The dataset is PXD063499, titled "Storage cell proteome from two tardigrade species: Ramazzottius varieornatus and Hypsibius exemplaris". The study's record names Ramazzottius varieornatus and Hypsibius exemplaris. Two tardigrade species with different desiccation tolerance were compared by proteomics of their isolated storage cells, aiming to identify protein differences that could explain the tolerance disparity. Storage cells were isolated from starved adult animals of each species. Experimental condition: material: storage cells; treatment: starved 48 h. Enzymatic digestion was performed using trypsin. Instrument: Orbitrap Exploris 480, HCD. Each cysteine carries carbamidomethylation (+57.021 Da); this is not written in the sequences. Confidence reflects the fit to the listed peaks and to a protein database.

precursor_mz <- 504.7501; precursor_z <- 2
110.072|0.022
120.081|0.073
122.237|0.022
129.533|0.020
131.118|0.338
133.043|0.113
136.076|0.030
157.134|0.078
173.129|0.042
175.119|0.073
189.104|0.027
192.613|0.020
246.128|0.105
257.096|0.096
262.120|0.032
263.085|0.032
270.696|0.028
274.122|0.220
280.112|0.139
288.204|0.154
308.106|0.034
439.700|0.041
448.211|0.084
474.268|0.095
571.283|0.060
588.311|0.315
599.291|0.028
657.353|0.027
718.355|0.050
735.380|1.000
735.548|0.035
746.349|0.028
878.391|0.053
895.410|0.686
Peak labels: 175.119 -> y1 +R, 288.204 -> y2 +L, 474.268 -> y4 +GE, 588.311 -> y5 +N, 735.380 -> y6 +F, 895.410 -> y7 +C, 448.211 -> y7 2+, 274.122 -> b2 +IC, 571.283 -> y5-NH3, 718.355 -> y6-NH3, 878.391 -> y7-NH3, 439.700 -> y7-NH3 2+, 246.128 -> a2, 262.120 -> internal FN, 280.112 -> internal CF-CO, 308.106 -> internal CF, 120.081 -> immonium F, 133.043 -> immonium C(cam)
Proposed peptide: ICFNGELR (prob. 99%)
Modified residues: only the fixed ones; Elemental formula: C43H69N13O13S; Bonds covered: 6 of 7; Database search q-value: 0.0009; Neutral mass: 1007.486 Da; Order not shown by the fragments: G5-E6